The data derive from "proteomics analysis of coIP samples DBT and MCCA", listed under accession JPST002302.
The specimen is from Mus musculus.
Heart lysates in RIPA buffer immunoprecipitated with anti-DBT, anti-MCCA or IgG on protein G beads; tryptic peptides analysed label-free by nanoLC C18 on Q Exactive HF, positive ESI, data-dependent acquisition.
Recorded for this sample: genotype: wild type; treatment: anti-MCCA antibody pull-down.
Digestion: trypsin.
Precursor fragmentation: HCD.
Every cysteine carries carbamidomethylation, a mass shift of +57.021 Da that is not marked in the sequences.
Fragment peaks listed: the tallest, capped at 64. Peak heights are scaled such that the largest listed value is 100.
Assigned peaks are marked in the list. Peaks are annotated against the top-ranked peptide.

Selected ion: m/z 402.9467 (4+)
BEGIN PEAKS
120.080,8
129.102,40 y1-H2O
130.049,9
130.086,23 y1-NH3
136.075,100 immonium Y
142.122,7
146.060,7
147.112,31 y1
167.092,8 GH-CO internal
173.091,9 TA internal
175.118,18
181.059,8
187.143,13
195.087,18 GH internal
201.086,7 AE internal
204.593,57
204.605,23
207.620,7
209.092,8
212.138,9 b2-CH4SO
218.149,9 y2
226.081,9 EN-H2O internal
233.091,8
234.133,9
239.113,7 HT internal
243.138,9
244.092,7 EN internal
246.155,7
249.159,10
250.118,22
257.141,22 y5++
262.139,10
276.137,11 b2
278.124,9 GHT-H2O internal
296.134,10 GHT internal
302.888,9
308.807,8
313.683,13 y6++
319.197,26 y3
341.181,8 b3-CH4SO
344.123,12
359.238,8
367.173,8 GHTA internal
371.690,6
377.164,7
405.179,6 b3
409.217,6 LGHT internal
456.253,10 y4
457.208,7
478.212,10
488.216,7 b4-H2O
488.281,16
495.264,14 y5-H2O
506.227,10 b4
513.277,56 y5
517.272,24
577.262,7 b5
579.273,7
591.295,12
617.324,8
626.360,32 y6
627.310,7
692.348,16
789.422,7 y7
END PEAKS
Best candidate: M[Oxidation]KETAENYLGHTAK (very strong)
Mods: oxidation on M1
Chemical formula: C68H109N19O24S
Precursor mass error: -2.3 ppm
Intensity explained: 57%
Bonds covered: 11 of 13
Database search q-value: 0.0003
Residues the ladder does not order: M1-K2, E6-N7